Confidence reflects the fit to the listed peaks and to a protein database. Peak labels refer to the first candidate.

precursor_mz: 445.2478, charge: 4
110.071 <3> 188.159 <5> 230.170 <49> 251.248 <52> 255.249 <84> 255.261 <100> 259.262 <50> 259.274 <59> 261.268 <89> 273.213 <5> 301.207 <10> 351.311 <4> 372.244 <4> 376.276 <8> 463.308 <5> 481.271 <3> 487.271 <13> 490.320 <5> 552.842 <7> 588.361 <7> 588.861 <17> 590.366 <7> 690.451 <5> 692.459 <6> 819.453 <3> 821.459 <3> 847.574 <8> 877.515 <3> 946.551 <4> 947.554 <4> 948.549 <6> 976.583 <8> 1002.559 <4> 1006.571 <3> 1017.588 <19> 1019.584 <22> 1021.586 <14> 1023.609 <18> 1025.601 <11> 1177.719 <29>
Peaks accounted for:
mz,ion
376.276,y_1 +K[TMT6plex]
463.308,y_2 +S
481.271,b_2 +[TMT6plex]-NH
487.271,b_6++
110.071,imm(H)
230.170,intact tag
Candidate sequences:
- [TMT6plex]-NHHQNLENVSK[TMT6plex]: 0.90
Modifications: a TMT 6/10/11-plex tag on the N-terminus and a TMT 6/10/11-plex tag on K11; Molecular formula: C70[13C]8H126N22[15N]2O23; Cleavages seen: 4 of 10; Source protein: Filamin (MGAL_10B000650, A0A8B6DL76); Species: Mytilus galloprovincialis; Order not fixed by the main ion series: N1-H2, H3-L6, E7-V9

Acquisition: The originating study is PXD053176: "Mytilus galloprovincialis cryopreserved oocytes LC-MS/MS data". Taxon: Mytilus galloprovincialis. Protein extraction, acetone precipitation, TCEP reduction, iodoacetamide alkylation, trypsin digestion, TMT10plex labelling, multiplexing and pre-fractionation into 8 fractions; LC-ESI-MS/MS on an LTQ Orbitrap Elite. Sample details: material: oocytes; multiplexed conditions: seawater control, DMSO 1.5 M, ethylene glycol 1.5 M, each cryoprotectant with flash freezing or monitored slow freezing; fraction: 5. The sample was digested using trypsin. Instrument | LTQ Orbitrap Elite.